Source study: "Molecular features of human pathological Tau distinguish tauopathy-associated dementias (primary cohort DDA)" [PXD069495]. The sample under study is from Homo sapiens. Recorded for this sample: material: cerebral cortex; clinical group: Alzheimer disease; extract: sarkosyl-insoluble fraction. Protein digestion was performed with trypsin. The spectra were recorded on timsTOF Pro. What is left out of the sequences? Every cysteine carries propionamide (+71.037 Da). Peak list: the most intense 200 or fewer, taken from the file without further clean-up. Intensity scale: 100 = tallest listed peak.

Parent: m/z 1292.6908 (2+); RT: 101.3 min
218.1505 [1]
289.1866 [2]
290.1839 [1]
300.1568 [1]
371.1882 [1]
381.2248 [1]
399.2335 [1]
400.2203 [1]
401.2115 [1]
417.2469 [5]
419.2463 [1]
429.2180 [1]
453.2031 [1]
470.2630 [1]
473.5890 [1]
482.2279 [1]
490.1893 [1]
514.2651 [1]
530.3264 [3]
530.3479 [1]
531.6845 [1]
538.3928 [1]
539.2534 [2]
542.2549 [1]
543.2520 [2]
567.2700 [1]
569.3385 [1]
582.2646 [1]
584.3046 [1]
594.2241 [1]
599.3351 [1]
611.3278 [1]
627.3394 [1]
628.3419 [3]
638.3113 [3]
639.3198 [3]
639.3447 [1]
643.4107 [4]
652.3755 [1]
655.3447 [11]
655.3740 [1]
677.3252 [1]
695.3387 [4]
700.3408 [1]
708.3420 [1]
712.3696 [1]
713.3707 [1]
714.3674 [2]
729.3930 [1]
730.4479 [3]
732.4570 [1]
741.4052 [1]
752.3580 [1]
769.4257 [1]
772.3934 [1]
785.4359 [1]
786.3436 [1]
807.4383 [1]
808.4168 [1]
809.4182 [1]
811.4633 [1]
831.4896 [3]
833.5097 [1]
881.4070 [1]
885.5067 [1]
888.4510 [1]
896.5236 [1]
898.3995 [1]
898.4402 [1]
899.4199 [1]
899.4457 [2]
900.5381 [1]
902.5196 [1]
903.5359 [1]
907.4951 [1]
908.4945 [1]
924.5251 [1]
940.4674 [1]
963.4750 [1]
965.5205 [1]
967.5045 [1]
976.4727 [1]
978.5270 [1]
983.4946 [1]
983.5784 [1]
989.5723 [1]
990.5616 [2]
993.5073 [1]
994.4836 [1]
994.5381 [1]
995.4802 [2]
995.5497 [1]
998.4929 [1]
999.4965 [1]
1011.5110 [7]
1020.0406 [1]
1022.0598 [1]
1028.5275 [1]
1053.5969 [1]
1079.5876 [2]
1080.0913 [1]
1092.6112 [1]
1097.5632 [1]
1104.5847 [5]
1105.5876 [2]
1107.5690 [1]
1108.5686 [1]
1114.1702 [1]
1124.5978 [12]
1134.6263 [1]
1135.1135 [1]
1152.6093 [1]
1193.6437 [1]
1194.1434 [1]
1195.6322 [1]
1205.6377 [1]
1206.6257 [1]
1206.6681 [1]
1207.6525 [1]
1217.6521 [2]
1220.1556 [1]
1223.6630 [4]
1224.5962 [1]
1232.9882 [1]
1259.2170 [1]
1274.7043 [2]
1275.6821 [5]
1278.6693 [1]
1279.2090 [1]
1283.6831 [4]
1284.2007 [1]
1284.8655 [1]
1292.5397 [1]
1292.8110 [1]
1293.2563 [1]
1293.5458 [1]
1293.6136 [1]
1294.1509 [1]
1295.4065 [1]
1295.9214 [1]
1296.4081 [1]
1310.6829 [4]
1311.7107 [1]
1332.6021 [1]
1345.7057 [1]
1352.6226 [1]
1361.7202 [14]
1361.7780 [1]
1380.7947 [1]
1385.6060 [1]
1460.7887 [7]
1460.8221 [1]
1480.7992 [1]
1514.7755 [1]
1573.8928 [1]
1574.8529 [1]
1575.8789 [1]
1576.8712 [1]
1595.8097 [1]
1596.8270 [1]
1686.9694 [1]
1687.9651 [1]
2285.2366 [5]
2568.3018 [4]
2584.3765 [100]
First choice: AEVQNLGGELIVSGLDSATSLIQAAK
Confidence: 0.99
Mods: none | Monoisotopic mass: 2583.3756 Da | Error: -3.3 ppm | Intensity explained: 71% | Backbone bonds with an ion: 20 of 25 | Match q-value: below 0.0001 | Neutral mass: 2583.367 Da
Ion assignments: 218.15 -> y2; 289.19 -> y3; 300.16 -> b3; 399.23 -> y4-18; 400.22 -> y4-17; 417.25 -> y4; 514.27 -> a5; 530.33 -> y5; 542.25 -> b5; 638.31 -> b6-17; 643.41 -> y6; 655.34 -> b6; 695.34 -> b7-17; 712.37 -> b7; 713.37 -> b7 13C; 730.45 -> y7; 752.36 -> b8-17; 831.49 -> y8; 881.41 -> b9-17; 885.51 -> y9-17; 898.44 -> b9; 902.52 -> y9; 965.52 -> y20^2; 989.57 -> y10; 993.51 -> b10-18; 994.48 -> b10-17; 1011.51 -> b10; 1022.06 -> y21^2; 1104.58 -> y11; 1105.59 -> y11 13C; 1107.57 -> b11-17; 1124.60 -> b11; 1134.63 -> y23-17^2; 1205.64 -> b12-18; 1206.63 -> b12-17; 1217.65 -> y12; 1223.66 -> b12; 1274.70 -> y13; 1283.68 -> precursor-18^2; 1284.20 -> precursor-17^2; 1310.68 -> b13; 1361.72 -> y14; 1460.79 -> y15; 1480.80 -> b15; 1573.89 -> y16; 1595.81 -> b16; 1686.97 -> y17; 1687.97 -> y17 13C; 2285.24 -> y23; 2584.38 -> precursor